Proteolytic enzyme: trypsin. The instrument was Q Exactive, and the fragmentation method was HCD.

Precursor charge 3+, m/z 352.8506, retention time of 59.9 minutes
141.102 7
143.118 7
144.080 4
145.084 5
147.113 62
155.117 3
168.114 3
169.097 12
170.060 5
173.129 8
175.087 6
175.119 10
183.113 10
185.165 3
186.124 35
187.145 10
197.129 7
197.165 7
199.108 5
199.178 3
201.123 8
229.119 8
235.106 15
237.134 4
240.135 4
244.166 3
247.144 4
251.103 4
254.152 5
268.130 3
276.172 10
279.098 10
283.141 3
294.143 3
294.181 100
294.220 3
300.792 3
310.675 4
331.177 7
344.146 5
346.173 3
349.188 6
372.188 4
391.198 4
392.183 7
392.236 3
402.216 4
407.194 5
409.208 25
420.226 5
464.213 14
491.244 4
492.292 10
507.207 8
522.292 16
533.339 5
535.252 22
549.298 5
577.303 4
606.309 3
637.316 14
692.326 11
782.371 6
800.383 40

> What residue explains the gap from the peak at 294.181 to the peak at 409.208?
Subtraction gives 115.027, which matches the residue mass of aspartate (D) (115.027).

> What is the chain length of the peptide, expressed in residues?
Length: 9 residues.

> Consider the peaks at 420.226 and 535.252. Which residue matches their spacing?
gap=115.026; residue=aspartate (D); residue mass=115.027

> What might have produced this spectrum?
AGKYDLDFK
Match confidence: 0.99

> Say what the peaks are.
  147.113 y1
  294.181 y2
  409.208 y3
  522.292 y4
  637.316 y5
  800.383 y6
  420.226 b4
  535.252 b5
  268.130 b5 2+
  276.172 y2-H2O
  391.198 y3-H2O
  392.183 y3-NH3
  782.371 y6-H2O
  240.135 b3-NH3
  402.216 b4-H2O
  186.124 GK internal
  201.123 DL-CO internal
  229.119 DL internal
  251.103 YD-CO internal
  279.098 YD internal
  344.146 DLD internal
  349.188 GKY internal
  407.194 KYD internal
  464.213 GKYD internal
  507.207 YDLD internal

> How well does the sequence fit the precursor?
Theoretical m/z = 352.8502, thus error = +1.1 ppm.

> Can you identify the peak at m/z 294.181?
You are looking at y2 at m/z 294.181, which corresponds to the last 2 residues (FK), charge 1+.